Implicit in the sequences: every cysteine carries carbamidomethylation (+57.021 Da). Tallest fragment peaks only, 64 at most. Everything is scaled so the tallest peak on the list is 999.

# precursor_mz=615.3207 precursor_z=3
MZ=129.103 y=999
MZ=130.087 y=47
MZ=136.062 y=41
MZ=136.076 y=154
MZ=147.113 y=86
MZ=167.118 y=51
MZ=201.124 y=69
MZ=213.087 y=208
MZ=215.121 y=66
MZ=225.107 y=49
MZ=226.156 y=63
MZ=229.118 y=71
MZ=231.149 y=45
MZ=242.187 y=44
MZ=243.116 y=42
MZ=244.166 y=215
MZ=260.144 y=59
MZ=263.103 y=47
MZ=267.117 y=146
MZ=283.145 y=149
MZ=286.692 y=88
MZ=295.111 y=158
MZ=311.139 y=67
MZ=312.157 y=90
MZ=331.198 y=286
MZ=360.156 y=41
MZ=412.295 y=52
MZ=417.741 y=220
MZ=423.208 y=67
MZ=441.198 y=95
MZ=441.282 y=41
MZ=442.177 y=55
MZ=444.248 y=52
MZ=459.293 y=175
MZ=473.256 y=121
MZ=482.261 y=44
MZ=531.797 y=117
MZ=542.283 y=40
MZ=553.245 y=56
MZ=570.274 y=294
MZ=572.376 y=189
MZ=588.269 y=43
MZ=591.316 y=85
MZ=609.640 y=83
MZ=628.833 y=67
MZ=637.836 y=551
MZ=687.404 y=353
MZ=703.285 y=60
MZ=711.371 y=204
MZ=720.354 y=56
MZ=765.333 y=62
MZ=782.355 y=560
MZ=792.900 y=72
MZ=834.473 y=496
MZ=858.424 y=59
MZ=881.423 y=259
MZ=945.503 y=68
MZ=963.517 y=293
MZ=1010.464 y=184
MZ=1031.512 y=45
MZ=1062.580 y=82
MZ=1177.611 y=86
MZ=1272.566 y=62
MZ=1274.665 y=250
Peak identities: {"129.103": "y1-H2O", "130.087": "y1-NH3", "136.076": "imm. Y", "147.113": "y1", "201.124": "VE-CO internal", "213.087": "PD internal", "226.156": "y2-H2O", "229.118": "VE internal", "242.187": "IK internal", "243.116": "b2-NH3", "244.166": "y2", "260.144": "b2", "263.103": "FD internal", "267.117": "MY-CO internal", "283.145": "YF-CO internal", "286.692": "y5(2+)", "295.111": "MY internal", "311.139": "YF internal", "312.157": "PDV internal", "331.198": "y3", "360.156": "FPD internal", "417.741": "y7(2+)", "423.208": "b3", "441.198": "PDVE internal", "441.282": "y4-H2O", "442.177": "MYF internal", "444.248": "DIKS internal", "459.293": "y4", "473.256": "y8-H2O(2+)", "482.261": "y8(2+)", "531.797": "y9(2+)", "542.283": "a4", "553.245": "b4-NH3", "570.274": "b4", "572.376": "y5", "588.269": "PDVEF internal", "609.640": "prec-NH3(3+)", "628.833": "y11-H2O(2+)", "637.836": "y11(2+)", "687.404": "y6", "711.371": "y12(2+)", "765.333": "b6-NH3", "782.355": "b6", "792.900": "y13(2+)", "834.473": "y7", "858.424": "y14(2+)", "881.423": "b7", "945.503": "y8-H2O", "963.517": "y8", "1010.464": "b8", "1062.580": "y9", "1177.611": "y10", "1272.566": "b10", "1274.665": "y11"}
ID: KMYFPDVEFDIKSPK (prob. 0.90)
PTMs: none | Formula: C87H130N18O24S | Calculated mass: 1842.9226 Da | Precursor mass error: +9.6 ppm | Share of listed intensity explained: 94% | Bonds covered: 14 of 14 | Order taken from the database: none

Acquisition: Sample organism: Homo sapiens. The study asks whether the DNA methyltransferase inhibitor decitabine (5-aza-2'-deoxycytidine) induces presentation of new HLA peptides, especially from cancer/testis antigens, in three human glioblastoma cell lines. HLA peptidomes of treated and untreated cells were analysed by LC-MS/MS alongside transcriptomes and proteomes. Recorded for this sample: material: glioblastoma cell line cells. Spectra were acquired by HCD fragmentation.